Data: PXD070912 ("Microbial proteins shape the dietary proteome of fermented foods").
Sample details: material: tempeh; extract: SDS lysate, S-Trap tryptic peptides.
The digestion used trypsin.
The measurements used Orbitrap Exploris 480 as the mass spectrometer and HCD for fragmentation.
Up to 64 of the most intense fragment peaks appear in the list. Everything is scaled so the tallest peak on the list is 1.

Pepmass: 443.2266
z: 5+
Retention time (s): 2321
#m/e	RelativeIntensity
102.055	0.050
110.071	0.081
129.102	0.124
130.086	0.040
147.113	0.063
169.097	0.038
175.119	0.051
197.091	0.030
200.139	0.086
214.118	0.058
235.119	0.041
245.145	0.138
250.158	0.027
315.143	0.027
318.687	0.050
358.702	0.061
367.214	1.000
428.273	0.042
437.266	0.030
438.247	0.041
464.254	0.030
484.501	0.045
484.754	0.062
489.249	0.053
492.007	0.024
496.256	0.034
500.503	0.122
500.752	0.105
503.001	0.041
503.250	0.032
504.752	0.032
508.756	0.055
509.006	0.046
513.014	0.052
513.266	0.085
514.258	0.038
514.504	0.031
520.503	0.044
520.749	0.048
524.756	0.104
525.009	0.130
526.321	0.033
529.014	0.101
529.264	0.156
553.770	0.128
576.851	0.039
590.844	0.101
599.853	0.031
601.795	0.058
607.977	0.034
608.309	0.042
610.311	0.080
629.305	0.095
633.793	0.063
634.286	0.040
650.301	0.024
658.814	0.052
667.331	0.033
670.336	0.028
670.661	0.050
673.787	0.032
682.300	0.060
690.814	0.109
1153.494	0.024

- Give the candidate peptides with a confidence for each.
  - VNLERPM(ox)HLEEDPHAPRR (very high, 98%)

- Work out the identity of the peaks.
  102.055 imm(E)
110.071 imm(H)
169.097 internal AP
175.119 y1
197.091 b2-NH3
214.118 b2
235.119 internal PH
245.145 y6 3+
250.158 y4 2+
318.687 y5 2+
358.702 y6-NH3 2+
367.214 y6 2+
428.273 y3
489.249 y8 2+
553.770 y9 2+
601.795 y10-NH3 2+
610.311 y10 2+
629.305 y15 3+

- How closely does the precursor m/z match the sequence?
  Compared with the calculated m/z (443.2266), the error amounts to 0.0 ppm.

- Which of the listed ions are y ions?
  y1, y3, y4, y5, y6, y8, y9, y10 and y15.